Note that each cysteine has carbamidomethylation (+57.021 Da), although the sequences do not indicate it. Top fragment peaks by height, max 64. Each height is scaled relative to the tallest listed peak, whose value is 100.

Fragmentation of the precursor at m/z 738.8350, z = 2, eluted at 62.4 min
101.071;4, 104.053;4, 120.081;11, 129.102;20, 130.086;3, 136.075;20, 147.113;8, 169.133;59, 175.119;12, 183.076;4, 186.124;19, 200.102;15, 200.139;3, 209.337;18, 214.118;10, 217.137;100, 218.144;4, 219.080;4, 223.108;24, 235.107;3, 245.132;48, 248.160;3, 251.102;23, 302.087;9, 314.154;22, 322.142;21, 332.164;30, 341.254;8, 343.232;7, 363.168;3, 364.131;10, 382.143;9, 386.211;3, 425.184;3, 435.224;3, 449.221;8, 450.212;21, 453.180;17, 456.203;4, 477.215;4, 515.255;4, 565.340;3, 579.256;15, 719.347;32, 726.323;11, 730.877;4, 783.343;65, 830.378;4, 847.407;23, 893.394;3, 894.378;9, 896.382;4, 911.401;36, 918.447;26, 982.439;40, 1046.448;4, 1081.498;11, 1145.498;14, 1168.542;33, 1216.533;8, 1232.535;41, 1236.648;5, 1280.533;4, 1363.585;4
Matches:
1. IMSYAQGFEQM(+15.99)R, probability 99%
Modifications: oxidation on M11 | Calculated mass: 1475.6537 Da | Precursor error: +1.2 ppm | Intensity explained: 77% | Protein match: 6-phosphogluconate dehydrogenase, decarboxylating (BSQ49_07235, A0A3Q8CDJ1) | Residues: 333-344
Annotated peaks:
101.07,imm Q
104.05,imm M
120.08,imm F
136.08,imm Y
175.12,y1
200.10,int AQ
217.14,a2
219.08,int MS
223.11,int SY-CO
235.11,int YA
245.13,b2
251.10,int SY
314.15,b3-H2O
322.14,int SYA
332.16,b3
363.17,int YAQ
364.13,int MSY-H2O
382.14,int MSY
386.21,y3-CH4SO
450.21,y3
453.18,int MSYA
456.20,y7 2+
477.22,b4-H2O
515.26,y4-CH4SO
579.26,y4
719.35,y6-CH4SO
726.32,y5
783.34,y6
847.41,y7-CH4SO
893.39,y7-H2O
894.38,y7-NH3
911.40,y7
918.45,y8-CH4SO
982.44,y8
1081.50,y9-CH4SO
1145.50,y9
1168.54,y10-CH4SO
1232.54,y10
1363.59,y11

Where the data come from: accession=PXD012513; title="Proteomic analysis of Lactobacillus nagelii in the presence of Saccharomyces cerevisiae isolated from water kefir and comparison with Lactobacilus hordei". Label-free proteomics of water kefir lactic acid bacteria (Lactobacillus nagelii and Lactobacillus hordei) grown alone or in co-culture with Saccharomyces cerevisiae, to predict metabolic exchange between bacteria and yeast. Cultures were grown in water kefir medium for 10 h in triplicate; this dataset holds a single-culture L. hordei run. The sample: organism: Liquorilactobacillus hordei; strain: TMW 1.1822; material: whole culture cells; treatment: none (single culture); time: 10 hour; medium: water kefir medium. Enzyme: trypsin. MS instrument: Q Exactive HF | fragmentation: HCD.